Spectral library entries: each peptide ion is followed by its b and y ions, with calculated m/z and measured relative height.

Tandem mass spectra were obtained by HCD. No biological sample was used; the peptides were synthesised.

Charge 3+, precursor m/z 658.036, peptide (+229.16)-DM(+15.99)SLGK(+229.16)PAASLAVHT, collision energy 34
120.066	2	y1
257.124	100	y2
345.197	19	b1
356.193	7	y3
427.230	3	y4
492.233	2	b2
540.314	3	y5
553.818	40	b6²⁺
579.265	4	b3
637.863	9	b8²⁺
640.880	2	y11²⁺
673.381	15	b9²⁺
692.349	2	b4
697.422	2	y12²⁺
716.897	42	b10²⁺
740.938	6	y13²⁺
773.439	36	b11²⁺
808.958	72	b12²⁺
858.492	26	b13²⁺
866.473	2	y9

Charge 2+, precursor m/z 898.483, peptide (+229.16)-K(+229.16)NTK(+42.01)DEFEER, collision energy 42
175.119	100	y1
304.162	70	y2
433.204	5	y3
544.329	59	b5²⁺
580.273	35	y4
587.428	16	b1
608.851	21	b6²⁺
682.385	8	b7²⁺
701.471	13	b2
709.315	68	y5
972.624	5	b4
1087.651	22	b5
1095.495	4	y8
1209.538	6	y9
1621.847	8	b9

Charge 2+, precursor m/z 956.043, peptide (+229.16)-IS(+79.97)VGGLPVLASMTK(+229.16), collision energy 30
343.254	40	b1
376.276	33	y1
477.323	21	y2
510.253	21	b2
608.364	9	y3
609.321	8	b3
666.343	11	b4
695.396	19	y4
723.364	11	b5
766.433	23	y5
836.448	54	b6
1032.569	6	b8
1075.638	100	y8
1188.722	9	y9
1216.690	8	b10
1245.744	18	y10
1302.765	36	y11
1401.834	29	y12

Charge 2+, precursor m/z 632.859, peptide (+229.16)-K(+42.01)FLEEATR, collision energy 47
175.119	90	y1
276.167	12	y2
347.204	39	y3
400.276	100	b1
476.246	27	y4
547.344	68	b2
605.289	7	y5
660.428	33	b3
718.373	6	y6
789.471	30	b4
865.441	10	y7
918.513	10	b5
989.551	3	b6

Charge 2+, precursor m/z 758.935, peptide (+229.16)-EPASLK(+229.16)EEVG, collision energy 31
359.213	100	b1
456.266	2	b2
527.303	4	b3
542.842	12	b6²⁺
579.832	9	y9²⁺
607.363	17	b7²⁺
614.335	4	b4
671.885	46	b8²⁺
721.419	34	b9²⁺
727.419	5	b5
790.451	7	y5
903.535	3	y6
990.567	5	y7
1061.604	3	y8
1158.657	42	y9

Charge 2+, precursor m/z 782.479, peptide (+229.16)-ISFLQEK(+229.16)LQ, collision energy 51
147.076	5	y1
260.160	2	y2
343.254	73	b1
430.286	100	b2
577.355	47	b3
617.418	5	y3
690.439	19	b4
746.461	4	y4
818.497	11	b5
874.520	1	y5
947.540	4	b6

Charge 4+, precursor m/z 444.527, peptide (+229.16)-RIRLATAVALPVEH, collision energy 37
156.077	93	y1
241.124	31	y4²⁺
285.119	37	y2
314.213	4	b6³⁺
328.232	3	b3²⁺
337.892	9	b7³⁺
370.915	7	b8³⁺
384.188	17	y3
386.271	3	b1
394.594	3	b9³⁺
470.816	21	b6²⁺
481.241	60	y4
506.335	95	b7²⁺
555.869	100	b8²⁺
591.388	80	b9²⁺
594.325	20	y5
647.930	10	b10²⁺
665.362	2	y6
1011.662	2	b7

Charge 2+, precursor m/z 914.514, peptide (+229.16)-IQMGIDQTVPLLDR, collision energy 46
175.119	100	y1
290.146	10	y2
343.254	73	b1
403.230	7	y3
471.313	66	b2
516.314	3	y4
602.353	20	b3
613.367	26	y5
659.375	44	b4
712.435	5	y6
772.459	12	b5
813.483	2	y7
887.486	25	b6
941.541	10	y8
1015.544	6	b7
1056.568	1	y9
1116.592	2	b8
1226.674	1	y11

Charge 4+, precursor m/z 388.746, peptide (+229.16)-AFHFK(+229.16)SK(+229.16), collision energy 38
293.171	15	b3²⁺
301.207	72	b1
363.892	2	b5³⁺
366.705	1	b4²⁺
368.903	4	y5³⁺
376.276	17	y1
410.786	57	y3²⁺
448.276	100	b2
463.308	37	y2
484.321	69	y4²⁺
545.334	1	b5²⁺
552.850	4	y5²⁺
585.335	18	b3

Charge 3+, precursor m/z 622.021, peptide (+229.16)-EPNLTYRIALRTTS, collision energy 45
106.050	10	y1
207.098	9	y2
359.213	98	b1
456.266	20	b2
464.246	6	y4
552.306	23	b7²⁺
570.308	100	b3
577.330	10	y5
608.848	12	b8²⁺
644.367	17	b9²⁺
648.367	26	y6
683.393	27	b4
700.909	9	b10²⁺
753.425	21	y13²⁺
761.452	20	y7
784.440	15	b5

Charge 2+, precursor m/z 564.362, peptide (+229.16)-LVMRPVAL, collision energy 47
132.102	15	y1
203.139	11	y2
302.207	2	y3
343.254	70	b1
365.236	12	b4²⁺
399.260	14	y4
413.762	2	b5²⁺
442.323	100	b2
463.296	2	b6²⁺
573.363	27	b3
686.402	4	y6
785.470	9	y7

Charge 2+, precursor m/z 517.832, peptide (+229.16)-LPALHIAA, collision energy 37
161.092	2	y2
343.254	12	b1
381.247	54	b5²⁺
411.235	1	y4
437.789	5	b6²⁺
473.308	2	b7²⁺
511.344	17	b3
624.428	100	b4
761.487	7	b5

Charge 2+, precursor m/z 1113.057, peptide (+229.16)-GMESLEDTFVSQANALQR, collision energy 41
175.119	83	y1
287.192	83	b1
303.178	13	y2
416.262	15	y3
418.232	63	b2
487.299	15	y4
547.275	89	b3
601.342	11	y5
634.307	100	b4
672.379	20	y6
747.391	44	b5
800.437	16	y7
876.433	41	b6
887.469	23	y8
986.538	17	y9
991.460	76	b7
1092.508	38	b8
1133.606	10	y10
1234.654	47	y11
1239.576	23	b9

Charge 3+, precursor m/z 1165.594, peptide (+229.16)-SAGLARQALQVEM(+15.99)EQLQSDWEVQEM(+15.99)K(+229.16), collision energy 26
317.202	15	b1
376.276	33	y1
523.311	23	y2
613.364	16	b10²⁺
652.354	35	y3
662.899	21	b11²⁺
727.420	39	b12²⁺
762.864	15	y10²⁺
780.412	49	y4
865.459	40	b14²⁺
879.481	45	y5
929.488	65	b15²⁺
986.030	87	b16²⁺
1008.523	19	y6
1050.059	93	b17²⁺
1093.575	29	b18²⁺
1151.089	100	b19²⁺
1194.603	45	y7
1244.129	25	b20²⁺
1308.650	32	b21²⁺
1309.630	35	y8
1358.184	24	b22²⁺
1396.662	32	y9
1486.735	13	b24²⁺